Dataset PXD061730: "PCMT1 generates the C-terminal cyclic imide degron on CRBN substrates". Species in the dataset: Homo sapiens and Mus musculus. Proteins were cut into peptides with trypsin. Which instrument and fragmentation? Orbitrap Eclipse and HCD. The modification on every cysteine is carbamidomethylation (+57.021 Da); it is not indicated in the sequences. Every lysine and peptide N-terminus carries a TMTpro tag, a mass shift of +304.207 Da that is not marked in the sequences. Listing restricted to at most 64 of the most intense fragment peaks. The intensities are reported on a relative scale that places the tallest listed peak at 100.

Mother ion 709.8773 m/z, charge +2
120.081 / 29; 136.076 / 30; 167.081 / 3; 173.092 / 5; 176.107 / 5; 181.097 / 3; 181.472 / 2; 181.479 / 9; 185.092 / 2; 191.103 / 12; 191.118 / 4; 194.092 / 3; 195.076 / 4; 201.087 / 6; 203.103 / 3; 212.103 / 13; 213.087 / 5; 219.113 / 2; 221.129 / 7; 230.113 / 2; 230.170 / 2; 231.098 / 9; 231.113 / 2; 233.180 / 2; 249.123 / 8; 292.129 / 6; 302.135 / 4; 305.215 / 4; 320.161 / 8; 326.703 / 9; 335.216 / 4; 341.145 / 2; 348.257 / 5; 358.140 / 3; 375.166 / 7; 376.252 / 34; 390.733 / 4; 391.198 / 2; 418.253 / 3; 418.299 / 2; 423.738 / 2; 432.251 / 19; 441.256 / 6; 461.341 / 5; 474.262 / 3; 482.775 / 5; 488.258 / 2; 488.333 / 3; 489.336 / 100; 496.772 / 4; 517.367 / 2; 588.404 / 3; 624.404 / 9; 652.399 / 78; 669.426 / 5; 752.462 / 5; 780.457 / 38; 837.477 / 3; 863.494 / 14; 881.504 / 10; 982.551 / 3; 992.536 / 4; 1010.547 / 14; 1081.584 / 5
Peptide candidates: {"ALYQTEAFTA": "99%"}
Modifications: only the fixed ones
Formula: C59[13C]7H100N12[15N]2O20
Monoisotopic mass: 1417.7414 Da
Error: -0.9 ppm
Share of listed intensity explained: 80%
Bonds covered: 8 of 9
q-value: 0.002
Observed mass: 1417.740 Da
Peptide ends: one end was not made by the enzyme
Stretches of unproven order: T9-A10
Fragment annotation:
191.103	y(2)
376.252	b(1)
489.336	b(2)
652.399	b(3)
780.457	b(4)
881.504	b(5)
1010.547	b(6)
1081.584	b(7)
173.092	y(2)-H2O
320.161	y(3)-H2O
391.198	y(4)-H2O
863.494	b(5)-H2O
992.536	b(6)-H2O
348.257	a(1)
461.341	a(2)
624.404	a(3)
752.462	a(4)
982.551	a(6)
191.118	internal AF-CO
201.087	internal EA
203.103	internal TE-CO
212.103	internal QT-H2O
213.087	internal TE-H2O
219.113	internal AF
221.129	internal FT-CO
230.113	internal QT
231.098	internal TE
231.113	internal FT-H2O
249.123	internal FT
292.129	internal YQ
302.135	internal TEA
120.081	immonium F
136.076	immonium Y
305.215	tag ion